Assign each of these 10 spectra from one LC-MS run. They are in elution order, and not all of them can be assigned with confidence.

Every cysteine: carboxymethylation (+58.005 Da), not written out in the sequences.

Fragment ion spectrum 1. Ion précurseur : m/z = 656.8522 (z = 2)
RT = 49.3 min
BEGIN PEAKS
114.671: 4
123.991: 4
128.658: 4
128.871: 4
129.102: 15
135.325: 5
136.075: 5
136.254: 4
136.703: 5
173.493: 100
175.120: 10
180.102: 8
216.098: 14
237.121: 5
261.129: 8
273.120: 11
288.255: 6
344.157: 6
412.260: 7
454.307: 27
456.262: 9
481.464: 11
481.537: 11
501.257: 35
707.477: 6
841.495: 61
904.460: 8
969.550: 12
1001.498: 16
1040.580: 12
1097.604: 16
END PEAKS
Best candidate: SQGAQPQQVTLR
Reliability: 90%
Chemical formula: C54H93N19O19 | Error: +0.3 ppm | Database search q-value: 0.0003
Identified fragments:
y7	841.495
y10	1097.604
b2	216.098
y8	969.550
y9	1040.580
b3	273.120
y1	175.120
b4	344.157

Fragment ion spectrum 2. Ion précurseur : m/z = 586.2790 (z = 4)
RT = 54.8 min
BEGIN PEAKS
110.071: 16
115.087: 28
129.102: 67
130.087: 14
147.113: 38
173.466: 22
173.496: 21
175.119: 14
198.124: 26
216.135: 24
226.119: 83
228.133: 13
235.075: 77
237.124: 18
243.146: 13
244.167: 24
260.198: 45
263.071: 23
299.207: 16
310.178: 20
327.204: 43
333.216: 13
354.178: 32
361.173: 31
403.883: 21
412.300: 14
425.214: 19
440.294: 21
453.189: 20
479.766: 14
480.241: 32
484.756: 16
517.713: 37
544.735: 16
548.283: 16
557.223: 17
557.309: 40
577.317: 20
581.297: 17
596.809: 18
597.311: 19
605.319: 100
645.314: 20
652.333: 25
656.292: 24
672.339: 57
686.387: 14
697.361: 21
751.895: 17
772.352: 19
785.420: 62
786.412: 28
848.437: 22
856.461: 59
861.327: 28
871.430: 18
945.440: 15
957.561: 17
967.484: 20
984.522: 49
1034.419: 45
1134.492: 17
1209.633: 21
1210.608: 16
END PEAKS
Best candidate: TCSKPSENEVPQQAIDSHSVK
Reliability: 99%
Chemical formula: C96H156N28O38S | Error: +0.6 ppm | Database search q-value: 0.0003
Identified fragments:
y11 2+	605.319
internal PQ	226.119
a2	235.075
y1-H2O	129.102
y7	785.420
y8	856.461
y6	672.339
y9	984.522
b9	1034.419
y5	557.309
y1	147.113
b9 2+	517.713
internal PQQ	354.178
internal PQ-CO	198.124
internal SK	216.135
internal PSENEV	656.292
b2	263.071
y11 3+	403.883
y11	1209.633
b8 2+	453.189
y9-NH3	967.484
y11-NH3 2+ isotope	597.311
y11-NH3 2+	596.809
internal PSENE	557.223
immonium H	110.071
y10-NH3 2+	548.283
y1-NH3	130.087
y3	333.216

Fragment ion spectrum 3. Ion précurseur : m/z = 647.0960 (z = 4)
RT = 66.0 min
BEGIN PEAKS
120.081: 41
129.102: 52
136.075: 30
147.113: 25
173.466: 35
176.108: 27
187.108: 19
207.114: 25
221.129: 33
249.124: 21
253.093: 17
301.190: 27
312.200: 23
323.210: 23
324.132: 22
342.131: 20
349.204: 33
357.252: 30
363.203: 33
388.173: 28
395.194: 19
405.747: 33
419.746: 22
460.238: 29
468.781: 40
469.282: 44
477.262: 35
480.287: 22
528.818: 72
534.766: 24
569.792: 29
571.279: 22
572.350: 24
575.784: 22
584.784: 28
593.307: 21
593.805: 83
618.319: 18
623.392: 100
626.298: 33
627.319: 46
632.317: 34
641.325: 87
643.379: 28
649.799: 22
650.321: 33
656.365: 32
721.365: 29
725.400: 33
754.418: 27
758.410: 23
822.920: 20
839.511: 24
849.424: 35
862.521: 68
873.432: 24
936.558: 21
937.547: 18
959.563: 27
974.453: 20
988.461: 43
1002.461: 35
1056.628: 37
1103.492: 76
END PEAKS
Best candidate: FTPPAESGSPSKETLPPPAAPPKPGK
Reliability: 90%
Chemical formula: C118H185N29O36 | Error: +0.5 ppm | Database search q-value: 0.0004
Identified fragments:
y6	623.392
y11 2+	528.818
y9	862.521
y1-H2O	129.102
immonium F	120.081
y11	1056.628
a2	221.129
internal PPPA	363.203
internal PSKETL	656.365
b12-H2O 2+	584.784
y3	301.190
y1	147.113
internal PPK	323.210
y6 2+	312.200
b13-NH3 2+	649.799
y10 2+	480.287
b2	249.124
y2-NH3	187.108
internal PPAE	395.194

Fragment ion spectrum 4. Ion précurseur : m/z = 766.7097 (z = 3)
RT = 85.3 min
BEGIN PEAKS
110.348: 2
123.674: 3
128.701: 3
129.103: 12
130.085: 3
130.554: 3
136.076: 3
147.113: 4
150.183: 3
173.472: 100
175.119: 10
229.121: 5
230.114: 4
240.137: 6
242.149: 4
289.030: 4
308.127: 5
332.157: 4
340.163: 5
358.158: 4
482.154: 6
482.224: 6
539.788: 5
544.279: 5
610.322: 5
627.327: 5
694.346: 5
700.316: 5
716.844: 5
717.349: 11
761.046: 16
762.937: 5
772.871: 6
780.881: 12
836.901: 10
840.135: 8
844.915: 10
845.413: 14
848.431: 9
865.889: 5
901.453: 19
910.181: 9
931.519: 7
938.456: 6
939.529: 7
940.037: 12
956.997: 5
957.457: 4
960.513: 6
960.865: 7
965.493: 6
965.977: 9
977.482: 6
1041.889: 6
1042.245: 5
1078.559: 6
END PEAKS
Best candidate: (pyro)-QKEQLQQCQAEEEAGLLRR
Reliability: 90%
Chemical formula: C94H156N30O35S | Error: +0.1 ppm | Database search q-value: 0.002
Identified fragments:
y15 2+	901.453
precursor-NH3 3+	761.046
y14 2+ isotope	845.413
y13 2+	780.881
y1	175.119
y14 2+	844.915
b7-H2O	848.431
y16 2+	965.493
b2	240.137
y11-H2O 2+	627.327
b5	610.322
y12 2+	716.844

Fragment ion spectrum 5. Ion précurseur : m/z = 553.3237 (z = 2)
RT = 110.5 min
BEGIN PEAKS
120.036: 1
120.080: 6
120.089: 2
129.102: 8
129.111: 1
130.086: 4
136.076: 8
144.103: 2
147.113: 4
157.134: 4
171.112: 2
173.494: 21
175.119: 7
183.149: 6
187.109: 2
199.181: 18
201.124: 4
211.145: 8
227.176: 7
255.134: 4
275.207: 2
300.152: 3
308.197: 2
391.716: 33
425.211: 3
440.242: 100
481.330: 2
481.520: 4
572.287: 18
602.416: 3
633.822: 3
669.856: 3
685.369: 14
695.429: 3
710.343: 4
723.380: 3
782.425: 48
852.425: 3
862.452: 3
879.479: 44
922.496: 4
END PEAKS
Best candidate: IIPPLFSYR
Reliability: 99%
Chemical formula: C55H84N12O12 | Error: -0.3 ppm | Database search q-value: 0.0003
Identified fragments:
y7 2+	440.242
y6	782.425
y7	879.479
y6 2+	391.716
a2	199.181
y4	572.287
y5	685.369
immonium Y	136.076
internal IP	211.145
b2	227.176
y1	175.119
immonium F	120.080
internal IP-CO	183.149
y7-NH3	862.452
y3	425.211
internal IPP	308.197

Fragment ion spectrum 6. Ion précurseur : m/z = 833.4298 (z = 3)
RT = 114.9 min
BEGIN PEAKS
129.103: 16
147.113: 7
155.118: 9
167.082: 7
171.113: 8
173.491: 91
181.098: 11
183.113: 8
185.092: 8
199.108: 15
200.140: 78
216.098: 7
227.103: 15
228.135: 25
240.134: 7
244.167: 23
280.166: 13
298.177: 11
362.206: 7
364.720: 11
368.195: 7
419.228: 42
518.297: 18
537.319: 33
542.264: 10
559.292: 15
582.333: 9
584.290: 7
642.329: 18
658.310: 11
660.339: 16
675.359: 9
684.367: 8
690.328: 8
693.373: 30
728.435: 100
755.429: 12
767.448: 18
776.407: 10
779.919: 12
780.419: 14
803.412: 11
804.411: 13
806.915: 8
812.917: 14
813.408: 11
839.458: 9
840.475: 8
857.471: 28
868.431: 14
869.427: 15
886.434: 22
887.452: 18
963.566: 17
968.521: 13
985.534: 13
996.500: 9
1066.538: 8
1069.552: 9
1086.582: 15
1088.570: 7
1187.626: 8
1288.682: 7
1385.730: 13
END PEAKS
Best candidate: NIPSIFNTPEPTTTQEPLVGSQK
Reliability: 95%
Chemical formula: C110H176N28O38 | Error: -1.0 ppm | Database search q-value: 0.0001
Identified fragments:
y7	728.435
a2	200.140
y4	419.228
y13 2+	693.373
y8	857.471
b2	228.135
y5	518.297
b8	887.452
y1-H2O	129.103
internal PSIFNT	660.339
y10	1086.582
internal PE	227.103
internal TP	199.108
internal PSIFN	559.292
y13	1385.730
internal IPS-H2O	280.166
y9-NH3	968.521
y9	985.534
internal TP-H2O	181.098
internal PTTTQE	658.310
internal IPS	298.177
y7 2+	364.720
y8-H2O	839.458
y10-NH3	1069.552
internal TP-CO	171.113
y11	1187.626
internal PS	185.092
y13-H2O 2+	684.367
internal NT	216.098
internal PS-H2O	167.082
y12	1288.682
y3	362.206
y1	147.113

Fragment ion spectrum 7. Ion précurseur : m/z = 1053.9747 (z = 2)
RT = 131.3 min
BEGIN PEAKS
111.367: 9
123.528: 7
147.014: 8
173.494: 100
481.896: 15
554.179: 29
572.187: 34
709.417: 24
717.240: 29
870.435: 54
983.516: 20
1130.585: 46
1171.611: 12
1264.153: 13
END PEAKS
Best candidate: (pyro)-QEEDSYEIFICHANVIR
Reliability: 90%
Chemical formula: C92H135N23O32S | Error: -0.7 ppm | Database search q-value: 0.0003
Identified fragments:
y7	870.435
y9	1130.585
b5	572.187
b5-H2O	554.179
b6-H2O	717.240
y6	709.417
y8	983.516

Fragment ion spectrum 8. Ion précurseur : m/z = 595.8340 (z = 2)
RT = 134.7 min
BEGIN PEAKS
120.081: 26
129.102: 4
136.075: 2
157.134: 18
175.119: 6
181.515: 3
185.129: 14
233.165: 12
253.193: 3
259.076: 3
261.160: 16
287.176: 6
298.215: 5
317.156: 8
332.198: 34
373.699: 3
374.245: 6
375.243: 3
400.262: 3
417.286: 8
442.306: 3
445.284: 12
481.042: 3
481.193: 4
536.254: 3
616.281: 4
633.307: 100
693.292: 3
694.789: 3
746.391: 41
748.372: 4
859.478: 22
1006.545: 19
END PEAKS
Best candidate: ALFLLPCISR
Reliability: 99%
Chemical formula: C55H91N13O14S | Error: +0.4 ppm | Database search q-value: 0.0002
Identified fragments:
y5	633.307
y6	746.391
b3	332.198
immonium F	120.081
y7	859.478
y8	1006.545
a2	157.134
internal LF	261.160
b2	185.129
b4	445.284
internal LF-CO	233.165
y5 2+	317.156
a4	417.286
internal LFL	374.245
y1	175.119
y5-NH3	616.281
y6 2+	373.699
y4	536.254
internal PC	259.076
y3	375.243

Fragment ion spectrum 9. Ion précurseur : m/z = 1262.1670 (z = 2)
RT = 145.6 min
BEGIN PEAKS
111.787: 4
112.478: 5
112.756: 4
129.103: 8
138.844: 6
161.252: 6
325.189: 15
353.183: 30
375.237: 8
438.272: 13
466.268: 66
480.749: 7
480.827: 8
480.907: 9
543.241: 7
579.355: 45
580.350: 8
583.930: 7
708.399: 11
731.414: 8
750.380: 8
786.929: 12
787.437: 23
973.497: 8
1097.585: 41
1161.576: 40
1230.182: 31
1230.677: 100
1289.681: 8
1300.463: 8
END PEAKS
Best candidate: (pyro)-QGALLLEQDGIIKPWM(ox)GGEISLR
Reliability: 90%
Chemical formula: C113H183N29O34S | Error: -0.3 ppm | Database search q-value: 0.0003
Identified fragments:
b5	466.268
b6	579.355
y10-CH4SO	1097.585
y10	1161.576
precursor-CH4SO 2+	1230.182
b4	353.183
a4	325.189
a5	438.272
y14 2+	786.929
b7	708.399
y11	1289.681
y7	731.414
y3	375.237

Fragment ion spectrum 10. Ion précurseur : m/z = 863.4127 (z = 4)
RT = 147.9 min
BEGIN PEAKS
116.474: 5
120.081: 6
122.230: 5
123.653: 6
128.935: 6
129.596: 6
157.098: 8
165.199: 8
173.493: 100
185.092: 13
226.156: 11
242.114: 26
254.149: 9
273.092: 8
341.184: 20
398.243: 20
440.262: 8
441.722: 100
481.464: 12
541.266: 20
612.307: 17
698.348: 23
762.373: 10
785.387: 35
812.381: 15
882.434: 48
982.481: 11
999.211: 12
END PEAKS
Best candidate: RPHHWPAMKFRSHPDHSTYAEVEPSGHEK
Reliability: 60%
Identified fragments:
b7 2+	441.722
b7	882.434
internal PSG	242.114
immonium F	120.081

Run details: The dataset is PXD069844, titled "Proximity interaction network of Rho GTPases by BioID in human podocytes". The sample was obtained from Homo sapiens. Experimental condition: material: immortalized podocytes, streptavidin pulldown; treatment: BioID bait Cdc42; genotype: wild type. Enzyme used for proteolysis: trypsin. Note that the instrument was Orbitrap Fusion.